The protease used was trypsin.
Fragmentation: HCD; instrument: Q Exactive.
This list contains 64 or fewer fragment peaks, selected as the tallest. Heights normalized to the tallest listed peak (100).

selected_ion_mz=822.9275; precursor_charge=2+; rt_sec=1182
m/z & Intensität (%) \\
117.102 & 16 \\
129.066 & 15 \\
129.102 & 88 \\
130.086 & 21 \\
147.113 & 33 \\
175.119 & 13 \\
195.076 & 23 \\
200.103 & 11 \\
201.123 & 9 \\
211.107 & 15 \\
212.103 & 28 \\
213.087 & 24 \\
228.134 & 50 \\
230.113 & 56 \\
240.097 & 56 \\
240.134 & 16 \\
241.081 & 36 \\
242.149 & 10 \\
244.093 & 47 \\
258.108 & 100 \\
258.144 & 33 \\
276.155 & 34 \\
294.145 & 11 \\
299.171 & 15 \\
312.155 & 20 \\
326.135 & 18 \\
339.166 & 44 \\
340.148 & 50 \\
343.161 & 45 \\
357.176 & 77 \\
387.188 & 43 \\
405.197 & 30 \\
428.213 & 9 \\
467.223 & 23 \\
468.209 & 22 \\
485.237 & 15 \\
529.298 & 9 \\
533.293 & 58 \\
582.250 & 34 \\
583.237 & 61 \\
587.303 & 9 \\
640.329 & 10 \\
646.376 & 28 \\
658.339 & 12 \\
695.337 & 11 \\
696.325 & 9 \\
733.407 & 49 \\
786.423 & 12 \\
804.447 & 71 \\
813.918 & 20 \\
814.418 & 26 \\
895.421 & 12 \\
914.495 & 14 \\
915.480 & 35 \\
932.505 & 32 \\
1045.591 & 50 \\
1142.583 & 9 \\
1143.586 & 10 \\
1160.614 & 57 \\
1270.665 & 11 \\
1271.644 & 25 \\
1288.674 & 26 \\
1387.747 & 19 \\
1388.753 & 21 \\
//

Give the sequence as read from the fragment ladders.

Precursor neutral mass is 1643.840 Da (m/z 822.9275, charge state 2+).

For the y series, read from the C-terminus and start from water plus a proton (19.018):
y1 147.113: +128.095 = K
y2 276.155: +129.042 = E
y3 405.197: +129.042 = E
y4 533.293: +128.096 = K
y5 646.376: +113.083 = L/I
y6 733.407: +87.031 = S
y7 804.447: +71.040 = A
y8 932.505: +128.058 = Q
y9 1045.591: +113.086 = L/I
y10 1160.614: +115.023 = D
y11 1288.674: +128.060 = Q
y12 1387.747: +99.073 = V
Whole peptide (MH+) minus the last y ion: 257.10 = a gap consistent with A + W, or C(+57.02) + P, or E + Q

The b-ion series, read from the N-terminus, with a start of 1.007 (one proton):
b2 258.108: +257.101 = a gap consistent with A + W, or C(+57.02) + P, or E + Q
b3 357.176: +99.068 = V
b4 485.237: +128.061 = Q

Result: {257.101}VQDLQASLKEEK, incomplete where a mass is shown. Leu and Ile weigh the same, so both are written L.

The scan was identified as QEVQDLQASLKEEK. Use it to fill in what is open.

257.101: QE, 257.101 by calculation
The peptide's calculated mass is 1643.837 Da.

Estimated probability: 0.99
Matched peaks:
mz,ion
147.113,y1 +K
276.155,y2 +E
405.197,y3 +E
533.293,y4 +K
646.376,y5 +L
733.407,y6 +S
804.447,y7 +A
932.505,y8 +Q
1045.591,y9 +L
1160.614,y10 +D
1288.674,y11 +Q
1387.747,y12 +V
258.108,b2 +QE
357.176,b3 +V
485.237,b4 +Q
129.102,y1-H2O
130.086,y1-NH3
258.144,y2-H2O
387.188,y3-H2O
914.495,y8-H2O
915.480,y8-NH3
1143.586,y10-NH3
1270.665,y11-H2O
1271.644,y11-NH3
240.097,b2-H2O
241.081,b2-NH3
339.166,b3-H2O
340.148,b3-NH3
467.223,b4-H2O
468.209,b4-NH3
582.250,b5-H2O
583.237,b5-NH3
695.337,b6-H2O
696.325,b6-NH3
895.421,b8-NH3
230.113,a2
813.918,precursor-H2O++
814.418,precursor-NH3++
200.103,int QA
201.123,int SL
228.134,int VQ
242.149,int LQ
244.093,int QD
343.161,int VQD
428.213,int DLQA
1388.753,y12 isotope